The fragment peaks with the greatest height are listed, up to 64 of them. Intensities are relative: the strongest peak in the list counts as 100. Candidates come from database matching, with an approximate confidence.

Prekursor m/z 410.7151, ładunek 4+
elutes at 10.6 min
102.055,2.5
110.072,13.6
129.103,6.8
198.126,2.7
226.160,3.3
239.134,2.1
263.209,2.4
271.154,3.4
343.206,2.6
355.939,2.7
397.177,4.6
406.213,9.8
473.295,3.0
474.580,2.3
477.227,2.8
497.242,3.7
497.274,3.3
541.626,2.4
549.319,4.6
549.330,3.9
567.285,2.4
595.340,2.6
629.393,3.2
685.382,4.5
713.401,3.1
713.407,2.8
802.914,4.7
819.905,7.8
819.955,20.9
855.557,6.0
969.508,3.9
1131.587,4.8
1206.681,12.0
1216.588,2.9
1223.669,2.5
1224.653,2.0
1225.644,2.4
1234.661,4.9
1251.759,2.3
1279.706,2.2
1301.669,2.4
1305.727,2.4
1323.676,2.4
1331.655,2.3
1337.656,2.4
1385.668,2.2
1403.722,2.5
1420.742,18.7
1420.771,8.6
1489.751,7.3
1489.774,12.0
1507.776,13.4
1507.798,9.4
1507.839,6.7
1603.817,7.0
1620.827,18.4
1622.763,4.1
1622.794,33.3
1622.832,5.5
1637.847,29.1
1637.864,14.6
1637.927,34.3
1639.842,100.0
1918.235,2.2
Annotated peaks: 102.055 (Imm-E) | 110.072 (Imm-H) | 406.213 (precursor-H2O(4+)) | 549.319 (b8(2+)) | 713.407 (b5) | 1206.681 (a9) | 1234.661 (b9) | 1305.727 (b10) | 1403.722 (b11-NH3) | 1420.742 (b11) | 1489.774 (b12-H2O) | 1507.776 (b12) | 1639.842 (precursor)
Peptide candidates:
1. RWLKELRDHADSN [98%]
Explained intensity: 38% | Bonds covered: 6 of 12 | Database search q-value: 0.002 | Precursor neutral mass: 1638.831 Da

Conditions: The sample was taken from Homo sapiens. Conditions of this sample: run type: fraction series; strain: IHW09063; material: HLA-homozygous B lymphoblastoid cells; medium: RPMI with 15% fetal bovine serum and sodium pyruvate; extract: HLA-DQ-bound peptides (SPVL3 antibody affinity eluate); fraction: RP-HPLC fraction 18. Digestion enzyme: none used. Tandem mass spectra were obtained on TripleTOF 5600.